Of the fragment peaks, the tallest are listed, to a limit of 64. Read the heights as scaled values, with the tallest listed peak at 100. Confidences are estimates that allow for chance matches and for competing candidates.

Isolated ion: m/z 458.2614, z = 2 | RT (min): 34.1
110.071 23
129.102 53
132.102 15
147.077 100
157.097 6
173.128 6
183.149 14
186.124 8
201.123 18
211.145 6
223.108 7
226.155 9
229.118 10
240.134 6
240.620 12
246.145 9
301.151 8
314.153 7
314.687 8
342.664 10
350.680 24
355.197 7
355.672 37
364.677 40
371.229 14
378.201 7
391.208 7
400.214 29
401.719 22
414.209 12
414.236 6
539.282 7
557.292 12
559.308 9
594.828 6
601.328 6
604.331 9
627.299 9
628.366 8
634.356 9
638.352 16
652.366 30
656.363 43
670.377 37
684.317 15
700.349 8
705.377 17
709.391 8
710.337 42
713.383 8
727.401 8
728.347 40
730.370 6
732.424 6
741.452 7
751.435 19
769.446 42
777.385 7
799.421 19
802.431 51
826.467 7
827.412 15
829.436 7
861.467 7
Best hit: LPKETTVGA (0.98)
Formula: C40H70N10O14; Matched intensity: 39%; Bond coverage: 5 of 8; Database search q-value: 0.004; Protein match: Transportin-3 (TNPO3, Q9Y5L0); Protein positions: 879-887; Taxon: Homo sapiens; Order not fixed by the main ion series: K3-T6
Explained peaks:
147.077 y2
802.431 y8
656.363 int PKETTV
769.446 b7
670.377 b6
652.366 b6-H2O
401.719 y8++
751.435 b7-H2O
705.377 y7
183.149 a2
557.292 int PKETT
246.145 y3
741.452 a7
355.197 int PKE
826.467 b8
211.145 b2

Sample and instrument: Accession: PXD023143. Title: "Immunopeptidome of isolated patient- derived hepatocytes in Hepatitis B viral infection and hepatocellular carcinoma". The sample was obtained from Homo sapiens. Sample conditions: extract: HLA-I bound peptides (immunoprecipitation). Prep note: protease digestion skipped. Instrument: Orbitrap Fusion Lumos (fragmentation by HCD).